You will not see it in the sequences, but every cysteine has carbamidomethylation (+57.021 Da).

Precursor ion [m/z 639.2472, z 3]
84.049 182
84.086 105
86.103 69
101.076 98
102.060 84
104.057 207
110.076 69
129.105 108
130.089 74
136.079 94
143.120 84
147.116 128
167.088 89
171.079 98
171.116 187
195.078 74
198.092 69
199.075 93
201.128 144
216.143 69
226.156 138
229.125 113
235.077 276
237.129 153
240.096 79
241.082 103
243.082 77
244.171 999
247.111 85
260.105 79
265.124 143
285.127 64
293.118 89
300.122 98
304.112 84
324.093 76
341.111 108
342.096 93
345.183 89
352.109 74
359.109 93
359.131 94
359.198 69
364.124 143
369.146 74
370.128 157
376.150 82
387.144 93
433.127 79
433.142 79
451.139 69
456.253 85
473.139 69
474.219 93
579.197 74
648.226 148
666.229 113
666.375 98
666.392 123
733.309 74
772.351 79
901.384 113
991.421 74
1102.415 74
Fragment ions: 359.20 y(3) | 474.22 y(4) | 733.31 y(6) | 991.42 y(8) | 235.08 b(2) | 364.12 b(3) | 579.20 b(5) | 666.23 b(6) | 226.16 y(2)-H2O | 1102.42 y(9)-NH3 | 171.08 b(2)-CH4SO | 300.12 b(3)-CH4SO | 433.14 b(4)-H2O | 648.23 b(6)-H2O
Sequence: M(+15.99)SESQSMQEEMQDDPK
Confidence: 0.99
Lower-ranked matches: none in contention
Cleavages seen: 8 of 15
Measured neutral mass: 1914.720 Da
Stretches of unproven order: M1-S2, S4-Q5, M7-Q8, M11-Q12, D14-K16

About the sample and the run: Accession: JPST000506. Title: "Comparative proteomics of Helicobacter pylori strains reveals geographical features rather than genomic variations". The sample: organism: Helicobacter pylori. Peptides were produced with trypsin as the protease.